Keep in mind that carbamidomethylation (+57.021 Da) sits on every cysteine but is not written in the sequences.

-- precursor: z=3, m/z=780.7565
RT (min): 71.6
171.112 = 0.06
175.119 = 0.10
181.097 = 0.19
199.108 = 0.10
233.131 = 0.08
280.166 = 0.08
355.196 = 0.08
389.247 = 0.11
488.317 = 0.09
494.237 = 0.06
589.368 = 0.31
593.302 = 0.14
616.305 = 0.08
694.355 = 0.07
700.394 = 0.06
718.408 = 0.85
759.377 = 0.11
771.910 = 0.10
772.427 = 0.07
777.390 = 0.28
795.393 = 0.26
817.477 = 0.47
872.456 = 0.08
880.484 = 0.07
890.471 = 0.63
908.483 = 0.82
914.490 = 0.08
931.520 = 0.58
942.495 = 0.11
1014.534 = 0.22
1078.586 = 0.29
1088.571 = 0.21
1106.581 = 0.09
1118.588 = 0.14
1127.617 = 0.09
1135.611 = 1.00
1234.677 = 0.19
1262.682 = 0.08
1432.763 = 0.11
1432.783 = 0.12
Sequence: LQDHVTTIPTVGFNVETVTLR (99%)
Modified residues: none | Calculated mass: 2339.2485 Da | Intensity explained: 88% | Bonds covered: 15 of 20 | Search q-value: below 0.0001 | Source protein: ADP-ribosylation factor 6 (SMACR_06922, A0A8S8ZYF3) | Residues: 40-60 | Protein's organism: Sordaria macrospora | Observed mass: 2339.248 Da
Fragment matches:
171.112 = 0.06 [PT-CO internal]
175.119 = 0.10 [y1]
181.097 = 0.19 [PT-H2O internal]
199.108 = 0.10 [PT internal]
233.131 = 0.08 [?]
280.166 = 0.08 [?]
355.196 = 0.08 [PTVG internal]
389.247 = 0.11 [y3]
488.317 = 0.09 [y4]
494.237 = 0.06 [b4]
589.368 = 0.31 [y5]
593.302 = 0.14 [b5]
616.305 = 0.08 [PTVGFN internal]
694.355 = 0.07 [b6]
700.394 = 0.06 [y6-H2O]
718.408 = 0.85 [y6]
759.377 = 0.11 [?]
771.910 = 0.10 [?]
772.427 = 0.07 [?]
777.390 = 0.28 [b7-H2O]
795.393 = 0.26 [b7]
817.477 = 0.47 [y7]
872.456 = 0.08 [?]
880.484 = 0.07 [a8]
890.471 = 0.63 [b8-H2O]
908.483 = 0.82 [b8]
914.490 = 0.08 [y8-NH3]
931.520 = 0.58 [y8]
942.495 = 0.11 [?]
1014.534 = 0.22 [?]
1078.586 = 0.29 [y9]
1088.571 = 0.21 [b10-H2O]
1106.581 = 0.09 [b10]
1118.588 = 0.14 [y10-NH3]
1127.617 = 0.09 [?]
1135.611 = 1.00 [y10]
1234.677 = 0.19 [y11]
1262.682 = 0.08 [b12]
1432.763 = 0.11 [?]
1432.783 = 0.12 [y13]

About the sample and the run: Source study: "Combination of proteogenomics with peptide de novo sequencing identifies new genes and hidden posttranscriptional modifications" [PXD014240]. Sample organism: Sordaria macrospora. Proteins were proteolysed with trypsin.